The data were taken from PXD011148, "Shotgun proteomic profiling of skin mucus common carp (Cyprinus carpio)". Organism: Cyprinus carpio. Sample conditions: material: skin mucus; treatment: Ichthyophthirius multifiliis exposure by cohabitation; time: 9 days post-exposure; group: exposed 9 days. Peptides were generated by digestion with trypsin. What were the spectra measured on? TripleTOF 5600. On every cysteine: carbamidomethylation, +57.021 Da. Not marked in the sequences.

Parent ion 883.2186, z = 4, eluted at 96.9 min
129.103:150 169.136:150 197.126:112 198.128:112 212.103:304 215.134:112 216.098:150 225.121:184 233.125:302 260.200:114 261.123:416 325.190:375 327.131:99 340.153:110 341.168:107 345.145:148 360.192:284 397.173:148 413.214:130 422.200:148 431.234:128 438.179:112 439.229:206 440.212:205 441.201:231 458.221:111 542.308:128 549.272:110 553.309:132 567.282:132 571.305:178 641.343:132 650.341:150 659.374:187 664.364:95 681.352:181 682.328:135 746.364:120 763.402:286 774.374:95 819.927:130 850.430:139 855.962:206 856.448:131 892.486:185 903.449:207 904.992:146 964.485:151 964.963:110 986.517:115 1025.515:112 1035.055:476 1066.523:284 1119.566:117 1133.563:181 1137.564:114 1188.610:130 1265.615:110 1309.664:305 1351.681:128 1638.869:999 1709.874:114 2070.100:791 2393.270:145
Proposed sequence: QSEILQPVQNPNLPYVAPISGGLREGMAFYLK
Conf.: 0.90
Competing matches: nothing close
Explained intensity: 42%
Bonds covered: 11 of 31
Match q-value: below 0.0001
Measured neutral mass: 3528.845 Da
Explained peaks: 260.200 y2, 1638.869 y15, 819.927 y15++, 1709.874 y16, 904.992 y17++, 986.517 y18++, 1035.055 y19++, 2393.270 y22, 216.098 b2, 345.145 b3, 458.221 b4, 571.305 b5, 129.103 y1-H2O, 553.309 y4-NH3, 549.272 y9-NH3++, 1188.610 y22-NH3++, 1309.664 y24-NH3++, 327.131 b3-H2O, 440.212 b4-H2O, 441.201 b4-NH3, 681.352 b6-H2O, 682.328 b6-NH3, 1119.566 b10-H2O, 360.192 internal-PYV, 439.229 internal-PVQN